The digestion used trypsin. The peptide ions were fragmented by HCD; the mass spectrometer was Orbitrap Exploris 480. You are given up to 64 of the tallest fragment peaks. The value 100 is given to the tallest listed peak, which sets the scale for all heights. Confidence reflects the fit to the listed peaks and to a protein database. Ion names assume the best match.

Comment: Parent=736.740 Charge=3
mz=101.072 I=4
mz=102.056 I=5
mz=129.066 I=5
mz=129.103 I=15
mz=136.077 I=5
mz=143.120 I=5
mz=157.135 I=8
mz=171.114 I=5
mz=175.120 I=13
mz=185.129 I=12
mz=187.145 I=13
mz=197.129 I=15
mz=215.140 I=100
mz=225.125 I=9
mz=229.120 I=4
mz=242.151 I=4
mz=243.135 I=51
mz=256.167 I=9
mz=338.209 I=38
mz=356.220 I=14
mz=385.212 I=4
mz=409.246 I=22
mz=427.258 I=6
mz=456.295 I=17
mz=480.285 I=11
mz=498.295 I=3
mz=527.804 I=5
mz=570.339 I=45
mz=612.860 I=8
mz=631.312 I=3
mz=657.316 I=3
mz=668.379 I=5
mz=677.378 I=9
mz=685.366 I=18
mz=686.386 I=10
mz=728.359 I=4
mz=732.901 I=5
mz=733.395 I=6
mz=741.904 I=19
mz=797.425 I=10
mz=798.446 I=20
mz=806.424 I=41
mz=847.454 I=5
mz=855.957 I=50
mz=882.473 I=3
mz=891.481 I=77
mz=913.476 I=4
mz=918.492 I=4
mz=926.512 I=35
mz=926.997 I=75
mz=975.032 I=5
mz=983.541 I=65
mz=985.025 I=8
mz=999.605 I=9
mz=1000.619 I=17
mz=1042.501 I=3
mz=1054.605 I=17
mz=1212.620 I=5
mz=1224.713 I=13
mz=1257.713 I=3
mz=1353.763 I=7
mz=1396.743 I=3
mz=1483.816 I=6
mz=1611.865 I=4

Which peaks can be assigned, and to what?
Q immonium (101.072); a1 (102.056); internal AV-CO (143.120); internal LA-CO (157.135); internal AV (171.114); y1 (175.120); internal LA (185.129); a2 (215.140); b2-H2O (225.125); internal VE (229.120); internal QL (242.151); b2 (243.135); internal LAA (256.167); b3-H2O (338.209); b3 (356.220); b4-H2O (409.246); b4 (427.258); y4 (456.295); b5-H2O (480.285); b5 (498.295); y9(2+) (527.804); y5 (570.339); y11(2+) (612.860); y12-H2O(2+) (668.379); y12(2+) (677.378); y6 (685.366); y13-H2O(2+) (732.901); y13-NH3(2+) (733.395); y13(2+) (741.904); y14-H2O(2+) (797.425); y7 (798.446); y14(2+) (806.424); y15(2+) (855.957); y16-H2O(2+) (882.473); y16(2+) (891.481); y17-NH3(2+) (918.492); y8 (926.512); y17(2+) (926.997); y18-NH3(2+) (975.032); y18(2+) (983.541); y9 (1054.605); y11 (1224.713); y12 (1353.763)

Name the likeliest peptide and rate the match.
EILAAVEEEGLKQLDNPAIR
Match confidence: 99%

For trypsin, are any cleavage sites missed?
The count is 1, after K12.

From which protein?
3-isopropylmalate dehydratase (DEACI_0558, A0A8S0XX40), residues 356 to 375.

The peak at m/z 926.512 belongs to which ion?
Peak at m/z 926.512, assigned y8: the last 8 residues (QLDNPAIR), charge 1+.